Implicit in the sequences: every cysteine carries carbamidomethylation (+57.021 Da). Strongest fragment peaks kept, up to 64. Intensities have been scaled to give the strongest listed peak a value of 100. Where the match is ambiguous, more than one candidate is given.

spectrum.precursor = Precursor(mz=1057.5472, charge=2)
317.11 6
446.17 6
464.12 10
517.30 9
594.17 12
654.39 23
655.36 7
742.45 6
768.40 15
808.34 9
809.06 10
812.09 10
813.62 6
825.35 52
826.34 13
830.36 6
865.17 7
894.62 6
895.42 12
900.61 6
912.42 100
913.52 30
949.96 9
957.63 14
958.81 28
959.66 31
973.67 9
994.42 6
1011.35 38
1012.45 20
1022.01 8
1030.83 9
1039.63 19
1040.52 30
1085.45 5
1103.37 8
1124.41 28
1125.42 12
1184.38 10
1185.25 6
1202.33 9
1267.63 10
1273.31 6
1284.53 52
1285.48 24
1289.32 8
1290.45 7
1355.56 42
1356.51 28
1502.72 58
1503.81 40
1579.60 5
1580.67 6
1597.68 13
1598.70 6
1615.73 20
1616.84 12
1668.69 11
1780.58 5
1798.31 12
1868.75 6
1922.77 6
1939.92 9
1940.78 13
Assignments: 317.11 -> y(3) +AAR; 446.17 -> y(4) +E; 517.30 -> y(5) +A; 654.39 -> y(6) +H; 768.40 -> y(7) +N; 825.35 -> y(8) +G; 912.42 -> y(9) +S; 1011.35 -> y(10) +V; 1124.41 -> y(11) +L; 1284.53 -> y(12) +C; 1355.56 -> y(13) +A; 1502.72 -> y(14) +F; 1615.73 -> y(15) +L; 865.17 -> y(16)(2+) +L; 900.61 -> y(17)(2+) +A; 957.63 -> y(18)(2+) +N; 830.36 -> b(8); 1103.37 -> b(10) +CL; 1597.68 -> b(15); 1668.69 -> b(16) +A; 1868.75 -> b(18) +EA; 1939.92 -> b(19) +A; 895.42 -> y(9)-17; 994.42 -> y(10)-17; 1267.63 -> y(12)-17; 594.17 -> b(6)-18; 742.45 -> b(7)-17; 813.62 -> b(8)-17; 1085.45 -> b(10)-18; 1579.60 -> b(15)-18; 1580.67 -> b(15)-17; 1922.77 -> b(19)-17; 808.34 -> y(8)-17 or y(15)(2+); 655.36 -> y(6) M+1; 826.34 -> y(8) M+1; 913.52 -> y(9) M+1; 1012.45 -> y(10) M+1; 1125.42 -> y(11) M+1; 1285.48 -> y(12) M+1; 1356.51 -> y(13) M+1; 1503.81 -> y(14) M+1; 1616.84 -> y(15) M+1; 1940.78 -> b(19) M+1
Interpretation: SLNALLFACLVSGNHAEAAR
Match confidence: 0.99
Calculated mass: 2113.0739 Da
Precursor mass error: +2.8 ppm
Share of listed intensity explained: 77%
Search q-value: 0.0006
Neutral mass: 2113.080 Da
Order not fixed by the main ion series: S1-L2

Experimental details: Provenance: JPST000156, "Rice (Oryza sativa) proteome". Biological source: Oryza sativa. Sample details: material: undifferentiated cultured cells; extract: tryptic digest; fraction: IEF fraction 4. Digestion of the proteins employed trypsin. What were the spectra measured on? LTQ Orbitrap. Fragments were measured at unit resolution, so match them within 0.5 m/z.